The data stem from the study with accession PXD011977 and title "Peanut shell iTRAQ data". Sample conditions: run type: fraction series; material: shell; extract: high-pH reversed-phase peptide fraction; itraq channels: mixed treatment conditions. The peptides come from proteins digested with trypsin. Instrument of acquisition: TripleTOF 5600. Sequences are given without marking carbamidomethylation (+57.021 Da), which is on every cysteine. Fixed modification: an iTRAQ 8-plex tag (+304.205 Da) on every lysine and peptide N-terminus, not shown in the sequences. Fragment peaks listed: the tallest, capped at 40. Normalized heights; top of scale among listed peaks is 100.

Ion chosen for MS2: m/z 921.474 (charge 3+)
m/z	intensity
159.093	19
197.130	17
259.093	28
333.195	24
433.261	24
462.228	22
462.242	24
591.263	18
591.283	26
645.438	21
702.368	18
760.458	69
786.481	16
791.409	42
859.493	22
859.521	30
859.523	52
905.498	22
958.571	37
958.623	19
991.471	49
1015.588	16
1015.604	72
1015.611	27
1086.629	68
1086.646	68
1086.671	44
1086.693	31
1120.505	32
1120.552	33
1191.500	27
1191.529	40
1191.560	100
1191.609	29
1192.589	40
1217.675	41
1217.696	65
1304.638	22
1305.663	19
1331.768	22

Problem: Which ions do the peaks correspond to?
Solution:
* 462.23 = y(4)
* 591.28 = y(5)
* 760.46 = b(4)
* 859.52 = b(5)
* 958.57 = b(6)
* 991.47 = y(9)
* 1015.61 = b(7)
* 1086.65 = b(8)
* 1120.51 = y(10)
* 1191.56 = y(11)
* 1217.70 = b(9)
* 1304.64 = y(12)

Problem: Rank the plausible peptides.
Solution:
- QLVDVVGAMLQIAEAESLEEGTR (99%)

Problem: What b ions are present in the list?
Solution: b4, b5, b6, b7, b8 and b9.